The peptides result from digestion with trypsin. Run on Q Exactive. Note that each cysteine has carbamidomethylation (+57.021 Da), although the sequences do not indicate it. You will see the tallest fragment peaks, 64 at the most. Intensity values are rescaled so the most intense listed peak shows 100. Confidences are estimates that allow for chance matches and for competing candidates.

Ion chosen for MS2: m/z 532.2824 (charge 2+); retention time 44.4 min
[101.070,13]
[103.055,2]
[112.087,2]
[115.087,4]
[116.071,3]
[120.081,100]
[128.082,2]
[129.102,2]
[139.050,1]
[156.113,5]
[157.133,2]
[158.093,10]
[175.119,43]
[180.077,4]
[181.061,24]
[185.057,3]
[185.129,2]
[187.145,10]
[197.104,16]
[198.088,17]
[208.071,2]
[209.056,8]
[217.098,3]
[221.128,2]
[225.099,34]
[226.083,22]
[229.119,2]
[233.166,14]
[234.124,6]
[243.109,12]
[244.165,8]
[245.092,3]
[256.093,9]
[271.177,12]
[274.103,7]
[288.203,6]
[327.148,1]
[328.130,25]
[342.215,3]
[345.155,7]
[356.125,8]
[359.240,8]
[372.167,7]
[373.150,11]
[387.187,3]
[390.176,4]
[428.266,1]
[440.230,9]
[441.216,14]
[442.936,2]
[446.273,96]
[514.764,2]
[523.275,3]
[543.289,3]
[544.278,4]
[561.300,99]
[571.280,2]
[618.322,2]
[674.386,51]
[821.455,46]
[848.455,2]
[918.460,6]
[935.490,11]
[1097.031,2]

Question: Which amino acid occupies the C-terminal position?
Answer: Arginine, written R.

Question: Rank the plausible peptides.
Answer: QNFIDSAIR, 99%

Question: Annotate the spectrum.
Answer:
a1: 101.070
R-NH3 immonium: 112.087
F immonium: 120.081
internal AI-CO: 157.133
y1-NH3: 158.093
y1: 175.119
internal AI: 185.129
b2-H2O: 225.099
b2-NH3: 226.083
internal ID: 229.119
b2: 243.109
internal DSA-H2O: 256.093
y2-NH3: 271.177
internal DSA: 274.103
y2: 288.203
y3-NH3: 342.215
y3: 359.240
b3-H2O: 372.167
b3-NH3: 373.150
internal IDSA: 387.187
b3: 390.176
y4-H2O: 428.266
y4: 446.273
p-H2O++: 523.275
y5-H2O: 543.289
y5-NH3: 544.278
y5: 561.300
y6: 674.386
y7: 821.455
y8-NH3: 918.460
y8: 935.490

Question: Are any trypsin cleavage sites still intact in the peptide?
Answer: None.

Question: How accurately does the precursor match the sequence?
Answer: m/z (calc) = 532.2802; error = +4.2 ppm.

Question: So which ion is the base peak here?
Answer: m/z 120.081 is F immonium: the immonium ion of phenylalanine.

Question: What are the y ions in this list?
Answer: y1, y2, y3, y4, y5, y6, y7 and y8.